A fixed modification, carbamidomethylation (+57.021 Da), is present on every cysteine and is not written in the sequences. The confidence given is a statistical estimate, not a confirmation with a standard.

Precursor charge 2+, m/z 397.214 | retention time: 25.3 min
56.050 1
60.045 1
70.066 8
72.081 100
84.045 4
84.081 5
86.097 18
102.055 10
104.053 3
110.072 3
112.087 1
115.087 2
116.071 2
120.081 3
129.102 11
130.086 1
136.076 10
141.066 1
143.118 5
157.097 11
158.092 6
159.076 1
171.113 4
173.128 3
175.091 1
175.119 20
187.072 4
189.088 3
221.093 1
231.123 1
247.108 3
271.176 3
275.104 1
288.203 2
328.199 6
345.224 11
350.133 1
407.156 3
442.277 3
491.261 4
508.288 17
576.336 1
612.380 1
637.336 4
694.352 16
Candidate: VGEYGIR [0.99]
Matched intensity: 85%; Bonds covered: 6 of 6; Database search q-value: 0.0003; Source protein: Xaa-Pro aminopeptidase (SAMN04488557_0240, A0A1I7MU32); Protein positions: 518-524; Observed mass: 792.413 Da; Order taken from the database: none
Assigned peaks:
y1 175.119
y2 288.203
y3 345.224
y4 508.288
y5 637.336
y6 694.352
b2 157.097
y1-NH3 158.092
y2-NH3 271.176
y3-NH3 328.199
y4-NH3 491.261
a2 129.102
int GI-CO 143.118
int GE-CO 159.076
int GI 171.113
int GE 187.072
int YG 221.093
int GEY 350.133
int GEYG 407.156
immonium V 72.081
immonium E-H2O 84.045
immonium L/I 86.097
immonium E 102.055
immonium R-NH3 112.087
immonium Y 136.076

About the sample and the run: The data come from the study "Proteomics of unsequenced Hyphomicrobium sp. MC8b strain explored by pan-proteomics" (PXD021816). The origin of the sample is Hyphomicrobium sp. MC8b. Sample details: strain: MC8b; material: cells; medium: mineral minimal medium; time: exponential phase; genome: PRJEB40967. Enzyme used for proteolysis: trypsin. Spectra from Q Exactive HF.